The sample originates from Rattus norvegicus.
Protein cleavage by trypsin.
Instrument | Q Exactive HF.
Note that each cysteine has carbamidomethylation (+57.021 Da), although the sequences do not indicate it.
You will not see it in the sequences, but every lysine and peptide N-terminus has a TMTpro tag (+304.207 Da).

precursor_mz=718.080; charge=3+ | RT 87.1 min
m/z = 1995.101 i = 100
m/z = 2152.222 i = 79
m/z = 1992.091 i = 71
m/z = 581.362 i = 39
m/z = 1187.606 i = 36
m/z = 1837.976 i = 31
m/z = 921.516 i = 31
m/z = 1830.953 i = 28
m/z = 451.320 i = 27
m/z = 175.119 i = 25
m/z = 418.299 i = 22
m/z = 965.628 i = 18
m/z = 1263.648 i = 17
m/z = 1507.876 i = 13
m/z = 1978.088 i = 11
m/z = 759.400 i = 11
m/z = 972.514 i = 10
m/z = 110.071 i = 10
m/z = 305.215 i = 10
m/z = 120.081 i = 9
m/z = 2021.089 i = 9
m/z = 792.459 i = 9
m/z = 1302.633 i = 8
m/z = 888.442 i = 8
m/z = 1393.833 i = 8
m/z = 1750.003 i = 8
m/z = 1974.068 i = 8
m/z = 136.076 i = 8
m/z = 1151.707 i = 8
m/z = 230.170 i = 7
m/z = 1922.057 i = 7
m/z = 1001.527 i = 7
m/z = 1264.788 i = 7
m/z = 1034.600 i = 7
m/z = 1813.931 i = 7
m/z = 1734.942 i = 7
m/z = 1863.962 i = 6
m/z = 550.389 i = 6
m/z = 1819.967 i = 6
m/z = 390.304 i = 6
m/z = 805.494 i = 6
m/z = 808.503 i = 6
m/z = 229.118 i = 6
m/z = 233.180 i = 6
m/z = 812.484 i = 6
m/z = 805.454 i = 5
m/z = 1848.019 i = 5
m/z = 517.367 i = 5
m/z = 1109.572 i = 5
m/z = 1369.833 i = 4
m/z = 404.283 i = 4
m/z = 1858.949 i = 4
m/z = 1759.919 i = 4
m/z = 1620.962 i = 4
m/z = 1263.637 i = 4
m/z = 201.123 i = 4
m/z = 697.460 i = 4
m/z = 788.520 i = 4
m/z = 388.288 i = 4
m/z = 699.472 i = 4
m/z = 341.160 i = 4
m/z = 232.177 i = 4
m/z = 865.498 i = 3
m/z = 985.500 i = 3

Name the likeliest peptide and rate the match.
* LKDWIENLEIDR, very strong

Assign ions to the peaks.
ion	m/z
prec	2152.222
y9	1187.606
y1	175.119
b1	418.299
b3	965.628
b7	1507.876
y6	759.400
whole tag	305.215
y10	1302.633
y7	888.442
b6	1393.833
b9	1750.003
b4	1151.707
y8	1001.527
b5	1264.788
y11	1734.942
a1	390.304
b8	1620.962

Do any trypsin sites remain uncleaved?
After K2; 1 in total.